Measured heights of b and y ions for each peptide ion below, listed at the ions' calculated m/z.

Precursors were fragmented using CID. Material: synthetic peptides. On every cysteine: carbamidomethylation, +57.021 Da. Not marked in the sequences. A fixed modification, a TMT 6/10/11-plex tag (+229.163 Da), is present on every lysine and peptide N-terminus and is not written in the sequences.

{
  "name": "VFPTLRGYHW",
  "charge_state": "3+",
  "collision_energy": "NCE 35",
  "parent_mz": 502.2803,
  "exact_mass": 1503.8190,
  "peaks": [[205.0972, 9, "y1"], [329.2386, 3, "b1"], [342.1561, 3, "y2"], [466.7405, 1, "y7++"], [472.3000, 7, "b6++"], [476.3070, 6, "b2"], [562.2408, 2, "y4"], [573.3598, 1, "b3"], [582.3423, 29, "b8++"], [588.8011, 2, "y9++"], [650.8718, 100, "b9++"], [674.4075, 4, "b4"]]
}

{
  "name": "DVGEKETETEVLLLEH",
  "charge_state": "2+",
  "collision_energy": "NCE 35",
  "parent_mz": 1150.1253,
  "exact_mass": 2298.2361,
  "peaks": [[345.1971, 4, "b1"], [398.2034, 2, "y3"], [444.2656, 2, "b2"], [477.2687, 1, "y8++"], [501.2870, 2, "b3"], [511.2875, 2, "y4"], [541.7900, 1, "y9++"], [624.3715, 5, "y5"], [630.3297, 4, "b4"], [673.8638, 3, "b8++"], [723.4399, 2, "y6"], [724.3877, 3, "b9++"], [788.9089, 18, "b10++"], [838.4432, 56, "b11++"], [852.4825, 1, "y7"], [894.9852, 100, "b12++"], [928.4962, 2, "y14++"], [951.5272, 95, "b13++"], [953.5302, 3, "y8"], [978.0304, 16, "y15++"], [987.5875, 6, "b5"], [1008.0693, 48, "b14++"], [1072.5906, 64, "b15++"], [1082.5729, 3, "y9"], [1116.6301, 10, "b6"], [1183.6205, 2, "y10"], [1217.6777, 2, "b7"], [1312.6631, 1, "y11"], [1346.7203, 4, "b8"], [1447.7681, 1, "b9"], [1576.8107, 6, "b10"], [1669.9210, 2, "y12"], [1675.8790, 5, "b11"], [1788.9631, 8, "b12"], [1902.0472, 7, "b13"], [1955.0535, 2, "y15"]]
}

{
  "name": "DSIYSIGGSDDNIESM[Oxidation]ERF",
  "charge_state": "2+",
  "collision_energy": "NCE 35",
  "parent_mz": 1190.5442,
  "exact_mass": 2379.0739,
  "peaks": [[345.1971, 10, "b1"], [432.2292, 10, "b2"], [545.3132, 30, "b3"], [685.2974, 10, "y5"], [708.3766, 40, "b4"], [795.4086, 40, "b5"], [908.4927, 40, "b6"], [965.5141, 20, "b7"], [1041.4669, 60, "y8"], [1108.0048, 10, "b18++"], [1109.5676, 10, "b9"], [1156.4939, 30, "y9"], [1224.5946, 60, "b10"], [1339.6215, 100, "b11"], [1472.5958, 40, "y13"], [1566.7485, 10, "b13"], [1672.7119, 20, "y15"], [1695.7911, 30, "b14"], [1835.7753, 10, "y16"]]
}

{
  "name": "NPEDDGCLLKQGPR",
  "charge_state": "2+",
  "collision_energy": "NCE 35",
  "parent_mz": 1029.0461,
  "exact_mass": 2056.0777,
  "peaks": [[344.2131, 12, "b1"], [441.2659, 2, "b2"], [457.2518, 1, "y4"], [570.3085, 10, "b3"], [629.3686, 23, "y9++"], [685.3354, 58, "b4"], [686.8821, 31, "y10++"], [744.3955, 12, "y11++"], [800.3624, 78, "b5"], [800.9239, 27, "b10++"], [808.9168, 1, "y12++"], [814.5096, 13, "y5"], [857.3839, 38, "b6"], [864.9532, 6, "b11++"], [893.4639, 6, "b12++"], [927.5937, 10, "y6"], [941.9903, 11, "b13++"], [1017.4145, 2, "b7"], [1040.6777, 4, "y7"], [1130.4985, 2, "b8"], [1200.7084, 2, "y8"], [1243.5826, 5, "b9"], [1257.7299, 100, "y9"], [1372.7568, 52, "y10"], [1487.7838, 8, "y11"], [1600.8405, 4, "b10"], [1616.8264, 2, "y12"], [1713.8792, 28, "y13"], [1728.8990, 2, "b11"], [1785.9205, 3, "b12"], [1882.9733, 5, "b13"]]
}

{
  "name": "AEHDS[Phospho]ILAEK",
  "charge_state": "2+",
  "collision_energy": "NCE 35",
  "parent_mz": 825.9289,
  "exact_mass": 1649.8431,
  "peaks": [[301.2073, 8, "b1"], [376.2757, 100, "y1"], [425.1707, 1, "b5++"], [430.2499, 15, "b2"], [481.7127, 22, "b6++"], [485.2646, 3, "y6++"], [505.3183, 20, "y2"], [538.2548, 5, "b7++"], [542.7781, 2, "y7++"], [567.3088, 12, "b3"], [573.7733, 6, "b8++"], [576.3555, 28, "y3"], [611.3076, 4, "y8++"], [638.2946, 13, "b9++"], [682.3358, 95, "b4"], [689.4395, 35, "y4"], [802.5236, 48, "y5"], [849.3341, 9, "b5"], [969.5219, 44, "y6"], [1075.5022, 16, "b7"], [1084.5488, 4, "y7"], [1146.5394, 8, "b8"], [1221.6078, 14, "y8"], [1275.5819, 24, "b9"], [1350.6504, 2, "y9"]]
}

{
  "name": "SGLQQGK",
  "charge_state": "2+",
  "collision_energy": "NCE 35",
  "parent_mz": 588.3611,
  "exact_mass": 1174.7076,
  "peaks": [[317.2022, 39, "b1"], [345.2108, 16, "y4++"], [374.2237, 35, "b2"], [376.2757, 57, "y1"], [401.7528, 2, "y5++"], [430.2636, 8, "y6++"], [433.2972, 80, "y2"], [487.3078, 82, "b3"], [561.3558, 100, "y3"], [615.3663, 57, "b4"], [689.4144, 57, "y4"], [743.4249, 55, "b5"], [800.4464, 27, "b6"], [802.4984, 24, "y5"], [859.5199, 43, "y6"]]
}

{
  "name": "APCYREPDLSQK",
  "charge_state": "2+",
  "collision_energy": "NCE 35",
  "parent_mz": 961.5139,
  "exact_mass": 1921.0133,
  "peaks": [[301.2073, 7, "b1"], [376.2757, 13, "y1"], [504.3343, 6, "y2"], [558.2907, 1, "b3"], [591.3663, 7, "y3"], [609.7924, 4, "b8++"], [682.8722, 1, "y9++"], [704.4504, 88, "y4"], [721.3541, 3, "b4"], [773.8797, 3, "b11++"], [811.4139, 43, "y11++"], [819.4774, 4, "y5"], [877.4552, 9, "b5"], [916.5301, 40, "y6"], [1006.4977, 17, "b6"], [1045.5728, 5, "y7"], [1103.5505, 3, "b7"], [1201.6738, 7, "y8"], [1218.5775, 100, "b8"], [1331.6615, 5, "b9"], [1364.7372, 3, "y9"], [1418.6936, 2, "b10"], [1524.7678, 1, "y10"], [1546.7522, 7, "b11"], [1621.8206, 28, "y11"]]
}

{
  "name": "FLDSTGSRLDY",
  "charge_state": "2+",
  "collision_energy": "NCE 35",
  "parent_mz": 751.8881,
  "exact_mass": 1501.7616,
  "peaks": [[377.2386, 6, "b1"], [490.3227, 4, "b2"], [547.2956, 11, "b8++"], [603.8376, 7, "b9++"], [605.3496, 52, "b3"], [653.3253, 2, "y5"], [661.3511, 100, "b10++"], [692.3817, 3, "b4"], [710.3468, 2, "y6"], [793.4293, 3, "b5"], [811.3945, 2, "y7"], [850.4508, 3, "b6"], [898.4265, 46, "y8"], [937.4828, 2, "b7"], [1013.4534, 5, "y9"], [1126.5375, 6, "y10"]]
}

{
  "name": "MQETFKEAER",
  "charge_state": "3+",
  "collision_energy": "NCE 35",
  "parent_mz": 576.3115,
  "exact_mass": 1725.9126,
  "peaks": [[175.1190, 10, "y1"], [361.2107, 6, "b1"], [375.1987, 24, "y3"], [431.2532, 2, "y5++"], [489.2693, 6, "b2"], [504.2412, 6, "y4"], [555.3113, 28, "y7++"], [612.3466, 21, "b6++"], [618.3119, 18, "b3"], [619.8326, 8, "y8++"], [676.8679, 55, "b7++"], [683.8618, 16, "y9++"], [712.3864, 32, "b8++"], [719.3596, 6, "b4"], [776.9077, 100, "b9++"], [866.4280, 1, "b5"]]
}

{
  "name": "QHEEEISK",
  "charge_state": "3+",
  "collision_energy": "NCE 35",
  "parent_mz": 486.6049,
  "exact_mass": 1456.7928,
  "peaks": [[248.1475, 5, "b2++"], [288.6996, 2, "y3++"], [312.6688, 10, "b3++"], [358.2288, 3, "b1"], [376.2757, 18, "y1"], [377.1901, 31, "b4++"], [441.7114, 100, "b5++"], [463.3078, 60, "y2"], [495.2877, 9, "b2"], [498.2534, 23, "b6++"], [541.7694, 14, "b7++"], [550.7929, 1, "y7++"], [576.3918, 19, "y3"], [624.3303, 5, "b3"], [705.4344, 9, "y4"], [753.3729, 2, "b4"], [834.4770, 3, "y5"], [882.4155, 4, "b5"]]
}

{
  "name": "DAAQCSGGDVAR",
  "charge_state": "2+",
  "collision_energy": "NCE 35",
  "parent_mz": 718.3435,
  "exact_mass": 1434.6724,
  "peaks": [[246.1561, 1, "y2"], [345.2245, 70, "y3"], [416.2343, 12, "b2"], [460.2514, 2, "y4"], [487.2714, 13, "b3"], [517.2729, 1, "y5"], [574.2944, 5, "y6"], [615.3300, 20, "b4"], [661.3264, 8, "y7"], [775.3606, 10, "b5"], [821.3571, 11, "y8"], [862.3926, 6, "b6"], [919.4141, 3, "b7"], [949.4156, 10, "y9"], [976.4355, 3, "b8"], [1020.4527, 12, "y10"], [1091.4625, 100, "b9"], [1190.5309, 8, "b10"], [1261.5680, 10, "b11"]]
}

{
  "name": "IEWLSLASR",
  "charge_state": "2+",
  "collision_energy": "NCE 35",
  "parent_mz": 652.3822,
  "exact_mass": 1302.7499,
  "peaks": [[262.1510, 3, "y2"], [333.1881, 3, "y3"], [343.2543, 36, "b1"], [446.2722, 7, "y4"], [472.2969, 80, "b2"], [533.3042, 27, "y5"], [646.3882, 13, "y6"], [658.3762, 27, "b3"], [771.4603, 44, "b4"], [832.4676, 99, "y7"], [858.4922, 48, "b5"], [961.5101, 100, "y8"], [971.5764, 28, "b6"], [1042.6134, 42, "b7"], [1129.6455, 26, "b8"]]
}

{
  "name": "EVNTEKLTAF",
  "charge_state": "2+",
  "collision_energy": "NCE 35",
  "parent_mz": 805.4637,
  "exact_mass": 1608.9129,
  "peaks": [[359.2128, 28, "b1"], [458.2812, 18, "b2"], [519.8053, 6, "y7++"], [572.3242, 18, "b3"], [576.8267, 1, "y8++"], [580.3398, 64, "b6++"], [626.3610, 1, "y9++"], [636.8818, 91, "b7++"], [673.3718, 33, "b4"], [687.4056, 98, "b8++"], [722.9242, 100, "b9++"], [808.5130, 4, "y5"], [937.5556, 10, "y6"], [1038.6033, 15, "y7"], [1152.6462, 26, "y8"], [1159.6724, 2, "b6"], [1251.7146, 24, "y9"], [1272.7563, 4, "b7"]]
}

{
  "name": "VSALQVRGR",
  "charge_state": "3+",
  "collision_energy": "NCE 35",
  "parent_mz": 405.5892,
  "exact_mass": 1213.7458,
  "peaks": [[175.1190, 15, "y1"], [232.1404, 13, "y2"], [308.1879, 3, "y5++"], [329.2386, 9, "b1"], [364.7289, 7, "y6++"], [388.2415, 11, "y3"], [416.2707, 9, "b2"], [443.7645, 24, "y8++"], [487.3099, 100, "y4"], [492.3136, 16, "b7++"], [520.8243, 22, "b8++"], [600.3918, 37, "b4"], [615.3685, 4, "y5"], [728.4526, 10, "y6"], [827.5188, 2, "b6"], [886.5217, 1, "y8"]]
}